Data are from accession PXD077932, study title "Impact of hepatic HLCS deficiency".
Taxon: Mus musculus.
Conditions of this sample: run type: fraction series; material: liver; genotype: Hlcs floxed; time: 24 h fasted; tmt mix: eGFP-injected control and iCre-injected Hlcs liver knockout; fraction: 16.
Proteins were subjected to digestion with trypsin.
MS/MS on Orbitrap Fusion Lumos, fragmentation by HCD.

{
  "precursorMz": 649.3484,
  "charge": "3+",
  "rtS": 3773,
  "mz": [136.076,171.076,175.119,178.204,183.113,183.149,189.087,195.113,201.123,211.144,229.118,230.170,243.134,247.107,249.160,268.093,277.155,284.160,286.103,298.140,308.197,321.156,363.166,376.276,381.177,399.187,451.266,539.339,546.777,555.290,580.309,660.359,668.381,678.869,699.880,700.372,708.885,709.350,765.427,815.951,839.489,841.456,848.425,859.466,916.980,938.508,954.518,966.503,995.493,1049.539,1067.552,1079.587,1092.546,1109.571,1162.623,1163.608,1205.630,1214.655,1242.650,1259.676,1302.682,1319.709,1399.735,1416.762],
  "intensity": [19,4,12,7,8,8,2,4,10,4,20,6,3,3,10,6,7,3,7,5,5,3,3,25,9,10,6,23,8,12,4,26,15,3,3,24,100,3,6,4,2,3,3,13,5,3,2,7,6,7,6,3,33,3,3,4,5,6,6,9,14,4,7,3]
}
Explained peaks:
- 175.119: y1 +R
- 451.266: y3 +IY
- 580.309: y4 +E
- 709.350: y5 +E
- 1109.571: y8 +PFR
- 555.290: y8^2+
- 1319.709: y10 +PL
- 660.359: y10^2+
- 1416.762: y11 +P
- 708.885: y11^2+
- 765.427: y12^2+ +I
- 815.951: y13^2+ +T
- 859.466: y14^2+ +S
- 916.980: y15^2+ +D
- 229.118: b2 +LD
- 321.156: y2-17
- 848.425: y6-17
- 995.493: y7-17
- 1092.546: y8-17
- 546.777: y8-17^2+
- 1205.630: y9-17
- 1302.682: y10-17
- 1399.735: y11-17
- 699.880: y11-18^2+
- 700.372: y11-17^2+
- 298.140: b3-18
- 399.187: b4-18
- 201.123: a2
- 171.076: internal ST-18
- 183.149: internal IP-28
- 189.087: internal ST
- 195.113: internal PP
- 211.144: internal IP
- 243.134: internal EI
- 249.160: internal IY-28
- 277.155: internal IY
- 308.197: internal IPP
- 136.076: Imm-Y
Sequence: LDSTIPPLPFREEIYR
Assignment confidence: secure, 99%
Alternatives: n/a
PTMs: none; Monoisotopic mass: 1945.0309 Da; Mass error: -3.9 ppm; Cleavages seen: 11 of 15; Source protein: Fatty-acid amide hydrolase 1 (Faah, O08914); Position in protein: 305-320; Species: Mus musculus